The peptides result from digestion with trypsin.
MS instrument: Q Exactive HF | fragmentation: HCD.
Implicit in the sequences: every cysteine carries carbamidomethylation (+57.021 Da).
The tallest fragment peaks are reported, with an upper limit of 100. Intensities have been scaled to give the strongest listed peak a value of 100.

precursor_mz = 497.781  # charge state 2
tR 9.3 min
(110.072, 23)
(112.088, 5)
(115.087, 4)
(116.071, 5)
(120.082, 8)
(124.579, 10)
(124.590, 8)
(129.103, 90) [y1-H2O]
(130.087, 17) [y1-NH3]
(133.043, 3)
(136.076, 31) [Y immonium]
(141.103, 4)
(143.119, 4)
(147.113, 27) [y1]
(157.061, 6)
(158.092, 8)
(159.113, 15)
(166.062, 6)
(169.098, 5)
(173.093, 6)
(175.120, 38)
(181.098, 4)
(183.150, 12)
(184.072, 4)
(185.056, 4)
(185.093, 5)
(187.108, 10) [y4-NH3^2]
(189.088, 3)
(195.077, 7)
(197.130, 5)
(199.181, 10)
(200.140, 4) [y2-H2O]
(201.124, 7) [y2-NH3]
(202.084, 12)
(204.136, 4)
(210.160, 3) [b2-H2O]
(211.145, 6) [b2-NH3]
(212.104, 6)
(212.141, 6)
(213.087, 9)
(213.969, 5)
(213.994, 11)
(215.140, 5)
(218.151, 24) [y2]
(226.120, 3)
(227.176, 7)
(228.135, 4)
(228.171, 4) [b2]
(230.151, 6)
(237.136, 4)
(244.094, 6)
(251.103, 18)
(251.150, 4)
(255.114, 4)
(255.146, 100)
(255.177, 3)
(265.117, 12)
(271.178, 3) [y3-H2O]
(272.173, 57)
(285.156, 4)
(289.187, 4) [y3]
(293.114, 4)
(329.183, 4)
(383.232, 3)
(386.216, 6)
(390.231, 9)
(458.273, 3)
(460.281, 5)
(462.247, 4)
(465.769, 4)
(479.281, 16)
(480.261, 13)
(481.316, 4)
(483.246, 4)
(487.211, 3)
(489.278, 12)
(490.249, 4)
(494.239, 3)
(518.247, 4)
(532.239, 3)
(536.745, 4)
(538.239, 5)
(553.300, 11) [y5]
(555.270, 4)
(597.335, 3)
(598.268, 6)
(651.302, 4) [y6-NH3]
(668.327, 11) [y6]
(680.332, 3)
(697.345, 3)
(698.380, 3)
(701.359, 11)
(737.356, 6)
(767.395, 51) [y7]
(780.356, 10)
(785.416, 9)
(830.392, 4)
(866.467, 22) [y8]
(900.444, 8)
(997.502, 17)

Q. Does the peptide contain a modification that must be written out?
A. No, none to report.

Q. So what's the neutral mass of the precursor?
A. Taking the proton mass 1.00728 off the m/z and then multiplying by 2 gives 993.547 Da.

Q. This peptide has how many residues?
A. Residues: 9.

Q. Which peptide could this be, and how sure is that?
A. KVVDYTAAK
ID confidence: very strong, 99%

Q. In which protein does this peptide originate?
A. RAB1A, member RAS oncogene family a (rab1aa, B8JLC8), residues 129 to 137.

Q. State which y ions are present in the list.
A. y1, y2, y3, y5, y6, y7 and y8.

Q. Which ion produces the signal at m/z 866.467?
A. Peak m/z 866.467 -> y8: the last 8 residues (VVDYTAAK), charge 1+.

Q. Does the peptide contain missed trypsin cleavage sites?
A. 1: after K1.